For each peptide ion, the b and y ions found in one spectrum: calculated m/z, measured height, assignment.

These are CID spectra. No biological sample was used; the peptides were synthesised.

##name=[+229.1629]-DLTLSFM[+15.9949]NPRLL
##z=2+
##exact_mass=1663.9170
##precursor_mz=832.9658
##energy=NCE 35
mz|RelativeIntensity|Ion
767.418|100|b11^2
759.418|77|y6
345.197|70|b1
710.876|53|b10^2
672.413|52|b4
1167.592|45|b8
993.519|44|y8
498.340|43|y4
1320.734|37|y11
559.329|36|b3
458.281|33|b2
906.487|33|y7
612.383|32|y5
1207.650|32|y10
1106.603|28|y9
1053.549|19|b7
604.329|5|y10^2
660.871|5|y11^2
401.287|3|y3
553.805|3|y9^2
497.263|2|y8^2
1264.645|2|b9

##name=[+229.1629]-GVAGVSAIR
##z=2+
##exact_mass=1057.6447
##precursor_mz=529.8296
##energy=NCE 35
mz|RelativeIntensity|Ion
772.468|100|y8
175.119|40|y1
884.540|29|b8
771.456|22|b7
673.399|21|y7
386.260|19|b2
514.319|18|b4
700.419|10|b6
359.240|7|y3
288.203|5|y2
446.272|5|y4
613.387|5|b5
457.297|4|b3
273.174|3|y5^2
301.685|3|y6^2
337.203|3|y7^2
287.192|2|b1
602.362|2|y6

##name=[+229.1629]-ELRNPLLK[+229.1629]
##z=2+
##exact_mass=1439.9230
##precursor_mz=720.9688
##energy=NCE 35
mz|RelativeIntensity|Ion
541.866|100|y7^2
699.497|66|y4
376.276|32|y1
813.540|24|y5
1065.662|21|b7
628.398|17|b3
742.441|16|b4
489.360|14|y2
359.213|11|b1
1082.725|10|y7
952.578|9|b6
533.335|7|b7^2
472.297|5|b2
476.793|5|b6^2
602.444|3|y3
969.641|3|y6
485.324|2|y6^2
371.724|1|b4^2
839.494|1|b5

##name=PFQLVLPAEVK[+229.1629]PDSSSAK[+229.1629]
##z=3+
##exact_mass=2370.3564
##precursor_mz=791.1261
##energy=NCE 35
mz|RelativeIntensity|Ion
837.477|100|y12^2
894.019|46|y13^2
698.424|27|b6
943.554|14|y14^2
585.340|13|b5
726.445|13|b11^2
920.489|8|y7
486.271|7|b4
1000.096|7|y15^2
373.187|5|b3
639.377|5|y8^2
688.911|4|y9^2
753.432|3|y10^2
774.971|3|b12^2
376.276|2|y1
708.409|2|y5
1064.125|1|y16^2

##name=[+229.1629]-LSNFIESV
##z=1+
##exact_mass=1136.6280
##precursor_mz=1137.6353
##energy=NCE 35
mz|RelativeIntensity|Ion
933.524|100|b6
804.482|64|b5
1020.556|55|b7
691.398|54|b4
544.329|18|b3
430.286|5|b2
343.254|3|b1

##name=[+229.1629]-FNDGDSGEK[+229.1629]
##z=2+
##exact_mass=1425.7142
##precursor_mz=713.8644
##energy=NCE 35
mz|RelativeIntensity|Ion
606.308|100|b3
649.372|94|y4
821.420|81|y6
778.357|69|b5
376.276|20|y1
1051.453|17|b8
1050.490|12|y8
377.239|10|b1
491.282|8|b2
936.447|7|y7
562.340|5|y3
663.330|5|b4
505.318|4|y2
865.389|3|b6
922.410|2|b7
468.727|1|y7^2
764.399|1|y5

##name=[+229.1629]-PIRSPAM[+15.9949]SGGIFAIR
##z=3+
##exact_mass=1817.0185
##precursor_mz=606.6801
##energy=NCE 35
mz|RelativeIntensity|Ion
822.461|100|b14^2
730.400|94|b12^2
765.919|90|b13^2
733.436|71|y7
820.468|41|y8
656.866|36|b11^2
600.324|35|b10^2
571.813|32|b9^2
506.309|30|y4
568.300|29|y11^2
596.408|27|b3
298.708|21|b3^2
484.255|19|y9^2
676.414|19|y6
499.786|17|b7^2
342.224|16|b4^2
543.302|16|b8^2
175.119|11|y1
359.240|11|y3
426.269|10|b6^2
440.307|10|b2
619.393|10|y5
683.440|10|b4
519.774|8|y10^2
689.867|8|y13^2
746.409|8|y14^2
288.203|6|y2
611.816|6|y12^2
967.503|6|y9
1135.593|6|y11
851.530|5|b6
327.223|3|b1
367.221|3|y7^2
390.750|3|b5^2
1038.540|3|y10
410.737|2|y8^2
780.493|2|b5

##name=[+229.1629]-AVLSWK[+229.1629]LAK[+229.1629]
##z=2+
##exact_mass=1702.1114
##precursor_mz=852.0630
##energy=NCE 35
mz|RelativeIntensity|Ion
1190.766|100|y6
400.276|75|b2
376.276|71|y1
917.655|66|y4
513.360|62|b3
701.963|62|y8^2
1143.729|59|b6
1327.850|59|b8
1303.850|57|y7
560.397|55|y3
1256.813|52|b7
1103.734|47|y5
600.392|42|b4
301.207|41|b1
652.429|38|y7^2
447.313|37|y2
664.429|32|b8^2
1402.919|31|y8
572.368|30|b6^2
595.887|25|y6^2
628.910|20|b7^2
552.371|16|y5^2
786.471|11|b5
459.331|8|y4^2

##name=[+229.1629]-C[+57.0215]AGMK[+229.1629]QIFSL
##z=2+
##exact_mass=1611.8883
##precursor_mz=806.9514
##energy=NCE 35
mz|RelativeIntensity|Ion
697.888|100|b8^2
624.354|97|b7^2
741.404|82|b9^2
567.812|77|b6^2
503.783|13|b5^2
390.201|10|b1
1223.702|10|y9
1152.665|8|y8
461.238|6|b2
649.300|6|b4
964.603|6|y6
518.259|5|b3
1006.558|5|b5
1134.616|4|b6
612.355|3|y9^2
1095.643|2|y7
1247.700|2|b7
576.836|1|y8^2

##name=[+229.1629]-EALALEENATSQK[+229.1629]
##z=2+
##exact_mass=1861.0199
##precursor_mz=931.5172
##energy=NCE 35
mz|RelativeIntensity|Ion
614.371|100|b4
1135.579|93|y8
856.498|87|b6
877.494|82|y6
1319.700|82|y10
543.334|81|b3
1248.663|81|y9
727.455|79|b5
1006.537|70|y7
430.250|55|b2
985.540|48|b7
692.414|46|y4
591.366|38|y3
359.213|36|b1
376.276|36|y1
763.451|35|y5
1170.620|33|b9
1503.822|32|y12
1099.583|28|b8
1432.785|26|y11
1271.668|24|b10
1486.759|19|b12
504.334|16|y2
1358.700|7|b11
716.896|2|y11^2
503.772|1|y7^2
660.354|1|y10^2

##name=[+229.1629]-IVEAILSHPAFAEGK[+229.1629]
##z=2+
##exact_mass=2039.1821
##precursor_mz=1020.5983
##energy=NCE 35
mz|RelativeIntensity|Ion
948.535|100|y7
780.445|65|y5
755.486|38|b5
868.570|37|b6
955.603|31|b7
1172.626|31|y9
642.402|29|b4
1085.594|23|y8
1285.710|22|y10
571.365|17|b3
433.297|11|y2
633.377|11|y4
1092.661|11|b8
643.359|8|y10^2
851.482|8|y6
1260.751|8|b10
1398.794|8|y11
442.323|6|b2
562.340|6|y3
799.941|6|y13^2
1469.831|6|y12
1607.899|6|b13
343.254|5|b1
849.475|5|y14^2
1407.820|3|b11
1478.857|3|b12
1598.874|3|y13
1697.942|3|y14
376.276|2|y1
474.771|2|y7^2
543.301|2|y8^2
735.419|2|y12^2